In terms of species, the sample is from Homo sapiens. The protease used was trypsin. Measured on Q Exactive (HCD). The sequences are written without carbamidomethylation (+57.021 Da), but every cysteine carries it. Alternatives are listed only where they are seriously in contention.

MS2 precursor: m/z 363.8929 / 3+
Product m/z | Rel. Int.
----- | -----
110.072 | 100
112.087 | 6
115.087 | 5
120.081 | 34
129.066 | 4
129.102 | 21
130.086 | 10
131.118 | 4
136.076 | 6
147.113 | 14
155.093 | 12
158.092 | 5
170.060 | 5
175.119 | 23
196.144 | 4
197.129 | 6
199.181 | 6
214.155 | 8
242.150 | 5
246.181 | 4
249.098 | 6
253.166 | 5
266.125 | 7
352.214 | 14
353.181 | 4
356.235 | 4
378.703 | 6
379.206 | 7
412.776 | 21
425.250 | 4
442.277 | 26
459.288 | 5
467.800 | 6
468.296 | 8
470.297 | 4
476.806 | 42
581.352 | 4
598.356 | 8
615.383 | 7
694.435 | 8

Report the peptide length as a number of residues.
Residue count: 9.

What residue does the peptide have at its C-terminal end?
It is arginine (R).

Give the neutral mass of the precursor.
Neutral mass = 3 × (m/z − 1.00728) = 1088.657 Da.

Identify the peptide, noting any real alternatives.
HQILRPGLR
ID confidence: 99%

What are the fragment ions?
110.07 is H immonium, 112.09 is R-NH3 immonium, 158.09 is y1-NH3, 175.12 is y1, 214.16 is int QI-CO, 242.15 is int QI, 249.10 is b2-NH3, 266.13 is b2, 356.24 is y6++, 379.21 is b3, 412.78 is y7++, 425.25 is y4-NH3, 442.28 is y4, 468.30 is y8-NH3++, 476.81 is y8++, 581.35 is y5-NH3, 694.44 is y6-NH3

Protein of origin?
rRNA methyltransferase 2, mitochondrial (MRM2, Q9UI43), residues 67 to 75.